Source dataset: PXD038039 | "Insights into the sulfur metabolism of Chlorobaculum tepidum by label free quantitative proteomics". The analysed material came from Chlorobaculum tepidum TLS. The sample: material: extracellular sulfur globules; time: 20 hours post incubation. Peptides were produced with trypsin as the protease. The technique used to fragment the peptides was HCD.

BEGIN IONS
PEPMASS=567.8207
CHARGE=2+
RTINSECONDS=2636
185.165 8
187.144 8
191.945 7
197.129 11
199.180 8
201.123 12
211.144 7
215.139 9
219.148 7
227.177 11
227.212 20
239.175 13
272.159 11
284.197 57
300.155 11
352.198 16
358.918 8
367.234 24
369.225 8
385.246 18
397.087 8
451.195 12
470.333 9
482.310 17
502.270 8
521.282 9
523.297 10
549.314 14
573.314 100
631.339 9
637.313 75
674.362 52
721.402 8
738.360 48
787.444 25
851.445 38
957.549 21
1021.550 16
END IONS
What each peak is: 637.313 is y5, 738.360 is y6 +T, 851.445 is y7 +L, 1021.550 is y9 +GL, 284.197 is b3 +IGL, 573.314 is y5-CH4SO, 674.362 is y6-CH4SO, 787.444 is y7-CH4SO, 957.549 is y9-CH4SO, 502.270 is y9-H2O++, 385.246 is internal-GLLT
Ranked matches: {"IGLLTPAFM(+15.99)R": 0.90}
Modified residues: oxidation on M9
Formula: C52H87N13O13S
Calculated monoisotopic mass: 1133.6267 Da
Precursor mass error: +0.1 ppm
Explained intensity: 61%
Cleavages seen: 4 of 9
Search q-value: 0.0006
Organism: Chlorobaculum tepidum
Observed mass: 1133.627 Da